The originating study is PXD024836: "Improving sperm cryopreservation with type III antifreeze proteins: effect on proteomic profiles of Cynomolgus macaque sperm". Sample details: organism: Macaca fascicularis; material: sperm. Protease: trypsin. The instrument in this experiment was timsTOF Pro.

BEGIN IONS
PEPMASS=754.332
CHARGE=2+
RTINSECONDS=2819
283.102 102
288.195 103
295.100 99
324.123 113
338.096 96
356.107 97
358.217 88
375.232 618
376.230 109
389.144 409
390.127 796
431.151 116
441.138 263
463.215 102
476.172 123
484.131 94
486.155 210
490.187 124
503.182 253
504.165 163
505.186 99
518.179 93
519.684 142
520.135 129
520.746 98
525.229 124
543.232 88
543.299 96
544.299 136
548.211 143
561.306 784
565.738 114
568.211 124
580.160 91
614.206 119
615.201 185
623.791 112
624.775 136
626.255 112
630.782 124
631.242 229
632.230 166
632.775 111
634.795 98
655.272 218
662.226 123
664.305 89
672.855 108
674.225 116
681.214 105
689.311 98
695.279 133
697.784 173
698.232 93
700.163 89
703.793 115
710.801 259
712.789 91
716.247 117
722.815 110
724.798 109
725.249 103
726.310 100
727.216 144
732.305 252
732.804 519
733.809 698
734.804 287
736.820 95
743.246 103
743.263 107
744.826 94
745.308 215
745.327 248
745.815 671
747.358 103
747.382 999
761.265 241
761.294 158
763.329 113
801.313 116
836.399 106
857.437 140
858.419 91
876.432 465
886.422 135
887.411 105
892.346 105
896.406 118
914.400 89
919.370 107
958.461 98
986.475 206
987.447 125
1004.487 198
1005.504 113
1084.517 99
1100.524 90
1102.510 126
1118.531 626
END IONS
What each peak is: 375.232 y3 +SLR; 561.306 y4 +W; 747.382 y5 +W; 876.432 y6 +E; 1004.487 y7 +Q; 1118.531 y8 +N; 390.127 b3 +EN[Ammonia-loss]Y; 504.165 b4 +N; 632.230 b5 +Q; 761.265 b6 +E; 543.299 y4-H2O; 858.419 y6-H2O; 986.475 y7-H2O; 987.447 y7-NH3; 1100.524 y8-H2O; 632.775 y9-NH3++; 486.155 b4-H2O; 614.206 b5-H2O; 615.201 b5-NH3; 743.263 b6-H2O; 476.172 a4; 745.327 prec-H2O++; 745.815 prec-NH3++; 503.182 internal N[Ammonia-loss]YNQ
Candidate: EN[Ammonia-loss]YNQEWWSLR
How sure: 70%